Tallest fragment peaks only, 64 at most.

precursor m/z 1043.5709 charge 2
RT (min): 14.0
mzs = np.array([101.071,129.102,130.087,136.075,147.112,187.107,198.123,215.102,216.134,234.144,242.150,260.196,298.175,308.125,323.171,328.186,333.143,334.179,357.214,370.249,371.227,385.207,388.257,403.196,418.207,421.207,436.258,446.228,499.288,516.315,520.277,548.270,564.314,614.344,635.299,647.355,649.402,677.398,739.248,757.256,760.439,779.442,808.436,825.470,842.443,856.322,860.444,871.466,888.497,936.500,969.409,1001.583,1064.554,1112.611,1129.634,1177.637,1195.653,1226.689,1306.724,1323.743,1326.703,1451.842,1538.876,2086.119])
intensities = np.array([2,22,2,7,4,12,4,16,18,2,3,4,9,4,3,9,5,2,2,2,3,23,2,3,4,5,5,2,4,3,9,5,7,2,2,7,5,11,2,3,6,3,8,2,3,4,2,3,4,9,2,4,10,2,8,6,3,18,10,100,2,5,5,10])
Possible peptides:
#1 DVLGYSKPPGALQLMQQLK (almost certain)
Modifications: none | Chemical formula: C94H156N24O27S | Monoisotopic mass: 2085.1292 Da | Mass error: -1.0 ppm
Identified fragments: immonium Q 101.071, y1-H2O 129.102, y1-NH3 130.087, immonium Y 136.075, y1 147.112, a2 187.107, int SK-H2O 198.123, b2 215.102, int SK 216.134, int LQ 242.150, y2 260.196, int GYS 308.125, int PPGA 323.171, b3 328.186, a4 357.214, y3-NH3 371.227, b4 385.207, y3 388.257, int LGYS 421.207, y4-NH3 499.288, y4 516.315, a5 520.277, b5 548.270, int PPGALQ 564.314, b6 635.299, y5 647.355, y6 760.439, b8-H2O 842.443, b8 860.444, y7-NH3 871.466, y7 888.497, y8 1001.583, y10-NH3 1112.611, y10 1129.634, y11 1226.689, y12-NH3 1306.724, y12 1323.743, b13 1326.703, y13 1451.842, y14 1538.876, precursor 2086.119

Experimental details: The protease here was trypsin. The mass spectrometer was Orbitrap Fusion Lumos.